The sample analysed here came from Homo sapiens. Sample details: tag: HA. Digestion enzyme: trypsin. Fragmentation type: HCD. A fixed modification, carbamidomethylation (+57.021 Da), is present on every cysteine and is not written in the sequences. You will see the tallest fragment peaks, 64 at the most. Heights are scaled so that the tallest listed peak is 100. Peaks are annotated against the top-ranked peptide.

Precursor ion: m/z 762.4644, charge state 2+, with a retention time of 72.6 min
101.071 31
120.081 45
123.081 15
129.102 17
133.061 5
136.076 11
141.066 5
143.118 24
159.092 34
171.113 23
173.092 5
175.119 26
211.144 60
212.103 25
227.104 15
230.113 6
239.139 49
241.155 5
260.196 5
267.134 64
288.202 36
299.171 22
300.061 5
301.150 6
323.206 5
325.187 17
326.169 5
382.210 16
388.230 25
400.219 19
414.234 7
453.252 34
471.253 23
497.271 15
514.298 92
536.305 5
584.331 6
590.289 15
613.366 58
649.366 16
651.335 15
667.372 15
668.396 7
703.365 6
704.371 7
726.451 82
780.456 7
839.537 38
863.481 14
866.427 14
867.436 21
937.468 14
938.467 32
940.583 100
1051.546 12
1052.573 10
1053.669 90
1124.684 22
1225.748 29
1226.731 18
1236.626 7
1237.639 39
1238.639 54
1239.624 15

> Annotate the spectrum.
* 175.119 = y1 +R
* 288.202 = y2 +L
* 514.298 = y4 +PE
* 613.366 = y5 +V
* 726.451 = y6 +L
* 839.537 = y7 +I
* 940.583 = y8 +T
* 1053.669 = y9 +I
* 1225.748 = y11 +TA
* 171.113 = b2 +AV
* 299.171 = b3 +Q
* 400.219 = b4 +T
* 471.253 = b5 +A
* 497.271 = y4-NH3
* 668.396 = y12-H2O^2+
* 382.210 = b4-H2O
* 667.372 = b7-H2O
* 780.456 = b8-H2O
* 143.118 = a2
* 173.092 = TA internal
* 212.103 = QT-H2O internal
* 227.104 = PE internal
* 230.113 = QT internal
* 301.150 = QTA internal
* 326.169 = VPE internal
* 414.234 = QTAI internal
* 101.071 = imm Q

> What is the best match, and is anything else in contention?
{"AVQTAITILVPELR": "99%"}

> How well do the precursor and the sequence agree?
By calculation the m/z is 762.4614, which means an error of +3.9 ppm.

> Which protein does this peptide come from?
Mitogen-activated protein kinase kinase kinase 5 (MAP3K5, Q99683), residues 1162 to 1175.

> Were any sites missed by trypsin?
Missed sites: 0.

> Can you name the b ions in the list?
b2, b3, b4 and b5.